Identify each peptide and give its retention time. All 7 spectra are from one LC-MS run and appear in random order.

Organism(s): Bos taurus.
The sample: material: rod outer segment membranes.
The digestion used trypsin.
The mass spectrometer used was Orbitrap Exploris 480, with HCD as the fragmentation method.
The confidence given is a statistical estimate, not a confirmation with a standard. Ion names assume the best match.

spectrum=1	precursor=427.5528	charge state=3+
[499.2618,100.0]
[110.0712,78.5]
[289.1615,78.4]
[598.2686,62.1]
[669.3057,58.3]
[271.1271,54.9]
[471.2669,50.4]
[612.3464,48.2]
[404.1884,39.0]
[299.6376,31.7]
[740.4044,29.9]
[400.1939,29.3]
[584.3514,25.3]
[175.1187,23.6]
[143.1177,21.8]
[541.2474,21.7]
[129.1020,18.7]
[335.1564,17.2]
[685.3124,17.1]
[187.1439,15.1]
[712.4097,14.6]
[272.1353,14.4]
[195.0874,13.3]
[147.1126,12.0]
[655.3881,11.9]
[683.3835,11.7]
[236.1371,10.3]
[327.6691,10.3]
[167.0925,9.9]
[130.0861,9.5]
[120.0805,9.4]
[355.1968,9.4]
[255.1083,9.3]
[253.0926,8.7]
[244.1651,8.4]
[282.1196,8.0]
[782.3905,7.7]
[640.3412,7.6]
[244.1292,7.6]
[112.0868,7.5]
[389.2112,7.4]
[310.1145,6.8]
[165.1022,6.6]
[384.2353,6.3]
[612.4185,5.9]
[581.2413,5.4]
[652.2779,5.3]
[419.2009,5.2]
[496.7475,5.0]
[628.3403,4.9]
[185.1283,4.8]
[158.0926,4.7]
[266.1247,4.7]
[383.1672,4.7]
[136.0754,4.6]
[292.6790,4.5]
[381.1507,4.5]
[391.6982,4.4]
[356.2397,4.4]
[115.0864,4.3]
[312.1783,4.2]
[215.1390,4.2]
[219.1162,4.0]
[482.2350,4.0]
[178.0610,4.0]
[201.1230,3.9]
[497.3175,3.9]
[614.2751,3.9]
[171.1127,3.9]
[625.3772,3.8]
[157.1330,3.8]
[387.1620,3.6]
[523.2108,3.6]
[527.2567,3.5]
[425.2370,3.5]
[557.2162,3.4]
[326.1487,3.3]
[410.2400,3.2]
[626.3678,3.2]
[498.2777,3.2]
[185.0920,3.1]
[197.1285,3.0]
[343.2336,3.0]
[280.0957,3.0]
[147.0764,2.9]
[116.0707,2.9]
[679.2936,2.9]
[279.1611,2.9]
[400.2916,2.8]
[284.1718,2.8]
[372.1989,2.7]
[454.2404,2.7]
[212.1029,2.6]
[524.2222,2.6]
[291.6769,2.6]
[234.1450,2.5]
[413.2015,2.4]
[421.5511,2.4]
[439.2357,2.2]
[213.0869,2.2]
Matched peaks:
Imm-H: 110.0712
Imm-R-NH3: 112.0868
LA-CO internal: 157.1330
y1-NH3: 158.0926
GH-CO internal: 167.0925
y1: 175.1187
LA internal: 185.1283
GH internal: 195.0874
HD internal: 253.0926
b2-NH3: 255.1083
AGH internal: 266.1247
y4++: 271.1271
b2: 272.1353
y2: 289.1615
y5++: 299.6376
GHD internal: 310.1145
b3-NH3: 326.1487
y6++: 335.1564
a4: 372.1989
AGHD internal: 381.1507
b4-NH3: 383.1672
RAGV internal: 384.2353
y3-NH3: 387.1620
y11+++: 389.2112
y7++: 391.6982
b4: 400.1939
y3: 404.1884
p-H2O+++: 421.5511
b9++: 439.2357
a5: 471.2669
b5-NH3: 482.2350
b10++: 496.7475
b5: 499.2618
y4-NH3: 524.2222
y4: 541.2474
y5-NH3: 581.2413
a6: 584.3514
y5: 598.2686
b6: 612.3464
y6-NH3: 652.2779
a7: 655.3881
y6: 669.3057
b7: 683.3835
a8: 712.4097
b8: 740.4044
y7: 782.3905
Putative peptide: DRAGVLAGHDNR (near certain, 99%)
RT: 20.9 min

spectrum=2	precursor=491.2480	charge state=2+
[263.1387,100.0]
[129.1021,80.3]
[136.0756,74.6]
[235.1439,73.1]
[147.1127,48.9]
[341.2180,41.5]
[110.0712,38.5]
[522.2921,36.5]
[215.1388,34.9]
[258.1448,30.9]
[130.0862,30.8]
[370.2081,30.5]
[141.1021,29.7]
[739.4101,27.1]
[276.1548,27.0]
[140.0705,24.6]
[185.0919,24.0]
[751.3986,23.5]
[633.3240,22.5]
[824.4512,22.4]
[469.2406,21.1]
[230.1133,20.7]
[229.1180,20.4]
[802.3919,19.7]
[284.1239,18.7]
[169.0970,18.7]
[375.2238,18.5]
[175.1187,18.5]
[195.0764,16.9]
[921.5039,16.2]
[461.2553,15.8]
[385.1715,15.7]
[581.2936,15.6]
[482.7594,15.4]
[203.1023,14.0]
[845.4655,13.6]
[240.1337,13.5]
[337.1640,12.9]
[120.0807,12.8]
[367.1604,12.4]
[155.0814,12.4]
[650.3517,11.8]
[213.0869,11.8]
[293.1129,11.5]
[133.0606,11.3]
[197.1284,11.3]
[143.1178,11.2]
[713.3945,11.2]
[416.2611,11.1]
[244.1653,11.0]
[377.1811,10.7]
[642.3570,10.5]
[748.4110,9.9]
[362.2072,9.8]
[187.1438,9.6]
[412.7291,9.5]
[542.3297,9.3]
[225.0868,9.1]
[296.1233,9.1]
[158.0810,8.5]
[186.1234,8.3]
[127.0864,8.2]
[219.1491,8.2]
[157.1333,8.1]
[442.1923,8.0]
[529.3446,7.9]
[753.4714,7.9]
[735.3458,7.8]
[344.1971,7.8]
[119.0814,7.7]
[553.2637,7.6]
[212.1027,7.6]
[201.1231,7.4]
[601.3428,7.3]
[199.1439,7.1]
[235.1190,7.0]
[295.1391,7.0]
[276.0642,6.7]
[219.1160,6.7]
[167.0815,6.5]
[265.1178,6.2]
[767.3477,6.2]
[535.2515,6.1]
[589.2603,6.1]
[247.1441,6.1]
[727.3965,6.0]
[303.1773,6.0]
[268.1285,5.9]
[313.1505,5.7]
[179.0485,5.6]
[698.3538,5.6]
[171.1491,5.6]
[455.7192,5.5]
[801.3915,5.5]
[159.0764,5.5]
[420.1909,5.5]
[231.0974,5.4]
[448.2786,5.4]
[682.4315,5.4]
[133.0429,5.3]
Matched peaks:
Imm-F: 120.0807
y1-H2O: 129.1021
y1-NH3: 130.0862
y1: 147.1127
a2: 203.1023
b2-H2O: 213.0869
b2: 231.0974
y2-H2O: 258.1448
y2: 276.1548
y3: 375.2238
b4-H2O: 442.1923
y4: 522.2921
b5-H2O: 589.2603
y5-NH3: 633.3240
y5: 650.3517
y6: 751.3986
Putative peptide: ETTQFVEK (near certain, 99%)
RT: 30.8 min

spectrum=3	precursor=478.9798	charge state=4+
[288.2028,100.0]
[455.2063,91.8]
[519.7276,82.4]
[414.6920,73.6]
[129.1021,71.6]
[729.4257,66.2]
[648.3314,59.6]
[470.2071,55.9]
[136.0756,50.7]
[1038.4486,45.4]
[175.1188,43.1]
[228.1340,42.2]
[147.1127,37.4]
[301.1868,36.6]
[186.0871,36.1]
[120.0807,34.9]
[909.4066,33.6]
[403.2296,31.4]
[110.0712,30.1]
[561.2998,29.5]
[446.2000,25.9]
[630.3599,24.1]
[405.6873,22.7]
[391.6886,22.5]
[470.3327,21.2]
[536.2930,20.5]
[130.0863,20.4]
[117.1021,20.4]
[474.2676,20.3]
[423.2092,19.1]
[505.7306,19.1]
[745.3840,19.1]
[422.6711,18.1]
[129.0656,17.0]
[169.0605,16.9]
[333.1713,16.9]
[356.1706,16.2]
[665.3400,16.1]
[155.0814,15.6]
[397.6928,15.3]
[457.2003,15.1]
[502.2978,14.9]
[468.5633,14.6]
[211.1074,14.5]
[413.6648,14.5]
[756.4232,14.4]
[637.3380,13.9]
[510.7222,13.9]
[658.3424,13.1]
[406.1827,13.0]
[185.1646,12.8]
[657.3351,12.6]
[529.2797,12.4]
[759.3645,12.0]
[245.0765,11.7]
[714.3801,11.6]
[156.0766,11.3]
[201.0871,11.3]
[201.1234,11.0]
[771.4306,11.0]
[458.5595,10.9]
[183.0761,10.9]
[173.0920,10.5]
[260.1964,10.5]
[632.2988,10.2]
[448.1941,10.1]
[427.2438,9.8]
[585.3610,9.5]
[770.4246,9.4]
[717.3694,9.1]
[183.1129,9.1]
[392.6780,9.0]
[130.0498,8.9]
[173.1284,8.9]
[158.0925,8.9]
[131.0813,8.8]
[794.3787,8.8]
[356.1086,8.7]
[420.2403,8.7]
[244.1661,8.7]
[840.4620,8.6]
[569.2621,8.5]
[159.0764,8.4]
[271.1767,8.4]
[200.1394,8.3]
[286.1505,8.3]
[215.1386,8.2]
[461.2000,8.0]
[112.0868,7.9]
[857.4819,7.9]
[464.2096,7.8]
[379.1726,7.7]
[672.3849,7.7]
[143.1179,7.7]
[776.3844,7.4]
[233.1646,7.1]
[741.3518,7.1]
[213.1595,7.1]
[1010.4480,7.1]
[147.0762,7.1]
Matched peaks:
Imm-H: 110.0712
Imm-R-NH3: 112.0868
y1-NH3: 158.0925
y1: 175.1188
y2-NH3: 271.1767
b2: 286.1505
y2: 288.2028
b5++: 333.1713
b6++: 397.6928
y3: 403.2296
b3-NH3: 406.1827
b3: 423.2092
b7-H2O++: 446.2000
b7++: 455.2063
y4: 474.2676
b8-H2O++: 510.7222
b8++: 519.7276
b4: 536.2930
y5: 561.2998
b9++: 569.2621
a5: 637.3380
y6: 648.3314
b5: 665.3400
y7-NH3: 759.3645
y7: 776.3844
b6: 794.3787
b7: 909.4066
a8: 1010.4480
b8: 1038.4486
Putative peptide: ERHIEEDEVQSSADLR (near certain, 99%)
RT: 41.1 min

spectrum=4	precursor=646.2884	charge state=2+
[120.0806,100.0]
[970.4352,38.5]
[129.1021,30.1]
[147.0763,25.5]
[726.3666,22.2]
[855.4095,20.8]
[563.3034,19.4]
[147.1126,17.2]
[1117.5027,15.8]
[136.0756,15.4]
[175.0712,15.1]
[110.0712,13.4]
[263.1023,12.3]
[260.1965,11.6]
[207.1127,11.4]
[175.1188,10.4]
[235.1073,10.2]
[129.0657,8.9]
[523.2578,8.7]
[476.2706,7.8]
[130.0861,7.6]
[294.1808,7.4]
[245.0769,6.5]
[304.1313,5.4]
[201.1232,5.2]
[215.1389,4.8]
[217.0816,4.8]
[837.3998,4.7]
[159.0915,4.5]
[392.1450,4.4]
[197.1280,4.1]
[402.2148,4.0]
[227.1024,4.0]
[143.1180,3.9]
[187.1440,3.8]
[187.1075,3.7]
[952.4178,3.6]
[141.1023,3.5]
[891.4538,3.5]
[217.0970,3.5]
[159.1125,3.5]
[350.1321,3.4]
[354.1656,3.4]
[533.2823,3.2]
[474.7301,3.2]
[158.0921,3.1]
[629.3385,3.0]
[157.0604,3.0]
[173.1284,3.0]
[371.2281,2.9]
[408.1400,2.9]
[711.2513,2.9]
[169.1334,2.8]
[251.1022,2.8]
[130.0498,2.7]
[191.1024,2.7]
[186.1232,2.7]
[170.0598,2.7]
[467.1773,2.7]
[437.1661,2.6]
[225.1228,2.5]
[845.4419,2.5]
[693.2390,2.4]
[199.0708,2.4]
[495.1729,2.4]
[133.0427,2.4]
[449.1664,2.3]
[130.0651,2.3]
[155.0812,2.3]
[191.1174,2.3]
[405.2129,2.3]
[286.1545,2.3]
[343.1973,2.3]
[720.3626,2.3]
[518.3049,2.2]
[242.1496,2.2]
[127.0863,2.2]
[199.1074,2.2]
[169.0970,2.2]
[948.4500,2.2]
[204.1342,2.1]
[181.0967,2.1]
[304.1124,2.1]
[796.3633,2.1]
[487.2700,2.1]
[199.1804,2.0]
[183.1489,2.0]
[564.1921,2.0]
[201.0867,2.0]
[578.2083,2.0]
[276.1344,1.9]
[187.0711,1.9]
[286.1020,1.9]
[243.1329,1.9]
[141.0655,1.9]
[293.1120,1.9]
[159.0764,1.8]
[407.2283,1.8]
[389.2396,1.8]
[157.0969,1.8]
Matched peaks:
Imm-F: 120.0806
y1-H2O: 129.1021
y1-NH3: 130.0861
Imm-Y: 136.0756
a2: 147.0763
y1: 147.1126
b2-H2O: 157.0604
b2: 175.0712
SE-H2O internal: 199.0708
SF-CO internal: 207.1127
EL-CO internal: 215.1389
SE internal: 217.0816
SF-H2O internal: 217.0970
EL-H2O internal: 225.1228
SF internal: 235.1073
EL internal: 243.1329
DE internal: 245.0769
YS internal: 251.1022
y2: 260.1965
FD internal: 263.1023
SSE-H2O internal: 286.1020
EY internal: 293.1120
SSE internal: 304.1124
b3-H2O: 304.1313
SFD internal: 350.1321
y3-H2O: 371.2281
y3: 389.2396
FDE internal: 392.1450
DEY internal: 408.1400
b4: 437.1661
EYSS internal: 467.1773
y4: 476.2706
DEYS internal: 495.1729
y5: 563.3034
y6: 726.3666
y7-H2O: 837.3998
y7: 855.4095
y8-H2O: 952.4178
y8: 970.4352
y9: 1117.5027
Putative peptide: SSFDEYSSELK (near certain, 99%)
RT: 62.1 min

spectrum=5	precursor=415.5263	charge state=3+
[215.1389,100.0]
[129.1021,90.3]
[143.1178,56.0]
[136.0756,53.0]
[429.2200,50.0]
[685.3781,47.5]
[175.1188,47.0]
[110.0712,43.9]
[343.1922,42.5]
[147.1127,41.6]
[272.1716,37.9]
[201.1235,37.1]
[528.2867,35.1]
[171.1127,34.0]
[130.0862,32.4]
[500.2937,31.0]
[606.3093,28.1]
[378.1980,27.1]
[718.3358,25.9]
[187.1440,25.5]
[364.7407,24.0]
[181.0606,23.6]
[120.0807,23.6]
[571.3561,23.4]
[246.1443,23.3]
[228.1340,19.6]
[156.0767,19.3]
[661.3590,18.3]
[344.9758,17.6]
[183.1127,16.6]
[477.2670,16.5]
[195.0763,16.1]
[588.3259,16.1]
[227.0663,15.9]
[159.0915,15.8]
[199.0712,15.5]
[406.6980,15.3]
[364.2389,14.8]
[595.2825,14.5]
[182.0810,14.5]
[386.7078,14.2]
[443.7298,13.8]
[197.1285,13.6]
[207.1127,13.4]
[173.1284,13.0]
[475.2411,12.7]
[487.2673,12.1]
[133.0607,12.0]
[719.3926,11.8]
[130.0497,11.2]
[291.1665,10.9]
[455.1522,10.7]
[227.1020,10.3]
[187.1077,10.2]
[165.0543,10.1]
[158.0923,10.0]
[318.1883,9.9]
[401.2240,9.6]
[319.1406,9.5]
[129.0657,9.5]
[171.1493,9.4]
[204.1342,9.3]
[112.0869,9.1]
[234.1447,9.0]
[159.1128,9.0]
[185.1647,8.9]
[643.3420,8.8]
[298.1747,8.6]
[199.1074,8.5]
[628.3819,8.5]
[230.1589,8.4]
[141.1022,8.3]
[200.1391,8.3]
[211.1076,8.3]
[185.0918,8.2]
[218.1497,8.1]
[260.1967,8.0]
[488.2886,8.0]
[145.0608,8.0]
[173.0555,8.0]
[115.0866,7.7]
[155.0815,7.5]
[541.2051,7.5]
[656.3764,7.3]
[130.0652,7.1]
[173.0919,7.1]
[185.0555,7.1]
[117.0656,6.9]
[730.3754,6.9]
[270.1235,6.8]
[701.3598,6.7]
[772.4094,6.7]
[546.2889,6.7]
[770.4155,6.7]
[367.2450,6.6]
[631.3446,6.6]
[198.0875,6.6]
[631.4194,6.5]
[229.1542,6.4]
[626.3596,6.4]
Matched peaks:
Imm-H: 110.0712
Imm-R-NH3: 112.0869
Imm-Y: 136.0756
y1: 182.0810
b2-NH3: 227.0663
y2: 319.1406
y5++: 343.1922
y6-NH3++: 378.1980
y6++: 386.7078
y8++: 443.7298
b5-H2O: 455.1522
y3: 475.2411
y4: 588.3259
y5: 685.3781
y6: 772.4094
Putative peptide: QDDGGSPIRHY (near certain, 99%)
RT: 29.5 min

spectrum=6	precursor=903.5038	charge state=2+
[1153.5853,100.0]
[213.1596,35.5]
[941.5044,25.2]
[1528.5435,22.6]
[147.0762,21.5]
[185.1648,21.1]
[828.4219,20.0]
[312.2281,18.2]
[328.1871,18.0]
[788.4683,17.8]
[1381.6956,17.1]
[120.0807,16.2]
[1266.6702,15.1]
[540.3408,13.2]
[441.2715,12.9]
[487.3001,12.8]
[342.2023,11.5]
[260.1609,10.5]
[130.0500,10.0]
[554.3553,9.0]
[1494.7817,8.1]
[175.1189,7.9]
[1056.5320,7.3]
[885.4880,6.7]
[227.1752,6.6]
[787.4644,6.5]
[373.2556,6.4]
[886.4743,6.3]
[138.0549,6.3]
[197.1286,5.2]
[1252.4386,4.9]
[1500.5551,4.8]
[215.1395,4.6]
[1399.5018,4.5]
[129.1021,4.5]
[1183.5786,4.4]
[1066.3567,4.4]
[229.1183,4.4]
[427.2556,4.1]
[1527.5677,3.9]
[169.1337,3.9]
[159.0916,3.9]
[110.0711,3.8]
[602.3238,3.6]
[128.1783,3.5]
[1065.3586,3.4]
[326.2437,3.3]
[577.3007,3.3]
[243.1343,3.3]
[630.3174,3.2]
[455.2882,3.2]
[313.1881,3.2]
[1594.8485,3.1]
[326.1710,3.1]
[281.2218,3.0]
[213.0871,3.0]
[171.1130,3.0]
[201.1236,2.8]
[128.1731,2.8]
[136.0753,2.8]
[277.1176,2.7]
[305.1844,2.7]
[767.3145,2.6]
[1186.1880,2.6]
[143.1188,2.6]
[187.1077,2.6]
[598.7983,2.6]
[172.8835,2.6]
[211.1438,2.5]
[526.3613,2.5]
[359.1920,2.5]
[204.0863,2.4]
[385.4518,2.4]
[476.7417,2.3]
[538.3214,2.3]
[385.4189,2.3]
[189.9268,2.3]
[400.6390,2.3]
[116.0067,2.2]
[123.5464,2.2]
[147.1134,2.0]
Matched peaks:
y1: 175.1189
a2: 185.1648
LD-CO internal: 201.1236
LP internal: 211.1438
PD internal: 213.0871
b2: 213.1596
LD internal: 229.1183
b3: 312.2281
QLA internal: 313.1881
DLP internal: 326.1710
VLD internal: 328.1871
LDL internal: 342.2023
VVLD internal: 427.2556
VLDL internal: 441.2715
y4: 487.3001
b5: 540.3408
y10++: 577.3007
y5: 602.3238
y7: 828.4219
y8: 941.5044
y9: 1056.5320
y10: 1153.5853
y11: 1266.6702
y12: 1381.6956
y13: 1494.7817
Putative peptide: LVVLDLPDLPEDQLAR (near certain, 99%)
RT: 124.3 min

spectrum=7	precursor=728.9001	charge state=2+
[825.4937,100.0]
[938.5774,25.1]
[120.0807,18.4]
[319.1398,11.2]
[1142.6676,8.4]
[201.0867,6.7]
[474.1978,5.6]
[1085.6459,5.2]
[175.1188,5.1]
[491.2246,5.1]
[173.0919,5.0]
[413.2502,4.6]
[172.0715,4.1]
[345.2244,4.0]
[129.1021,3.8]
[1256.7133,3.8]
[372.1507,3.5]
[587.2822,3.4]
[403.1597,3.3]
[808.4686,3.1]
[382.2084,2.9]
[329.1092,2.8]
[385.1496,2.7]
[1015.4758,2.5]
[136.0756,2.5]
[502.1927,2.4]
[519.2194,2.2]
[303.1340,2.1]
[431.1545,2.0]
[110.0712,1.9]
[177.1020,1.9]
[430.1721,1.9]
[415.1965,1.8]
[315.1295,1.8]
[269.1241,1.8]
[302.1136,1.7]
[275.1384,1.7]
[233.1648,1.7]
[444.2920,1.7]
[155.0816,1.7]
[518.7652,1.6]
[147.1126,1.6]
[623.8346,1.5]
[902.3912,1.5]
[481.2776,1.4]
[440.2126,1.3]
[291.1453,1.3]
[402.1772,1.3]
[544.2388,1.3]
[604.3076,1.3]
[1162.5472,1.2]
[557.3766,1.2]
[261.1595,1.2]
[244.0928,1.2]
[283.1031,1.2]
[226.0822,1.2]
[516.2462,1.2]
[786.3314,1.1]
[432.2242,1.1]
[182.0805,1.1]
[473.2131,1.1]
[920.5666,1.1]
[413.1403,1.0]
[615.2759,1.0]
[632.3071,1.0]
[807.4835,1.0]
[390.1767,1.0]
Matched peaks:
Imm-F: 120.0807
PG internal: 155.0816
NG internal: 172.0715
a2: 173.0919
y1: 175.1188
b2: 201.0867
EN-H2O internal: 226.0822
FL-CO internal: 233.1648
EN internal: 244.0928
FL internal: 261.1595
PGN internal: 269.1241
b3: 315.1295
NGF internal: 319.1398
y3: 345.2244
b4: 372.1507
LPGN internal: 382.2084
y8++: 413.2502
NGFL internal: 432.2242
y4: 444.2920
PGNLV internal: 481.2776
a5: 491.2246
b5-NH3: 502.1927
b5: 519.2194
y5: 557.3766
a6: 604.3076
b6-NH3: 615.2759
b6: 632.3071
y8-NH3: 808.4686
y8: 825.4937
y9: 938.5774
y10: 1085.6459
y11: 1142.6676
y12: 1256.7133
Putative peptide: AENGFLPGNLVGIR (near certain, 99%)
RT: 104.9 min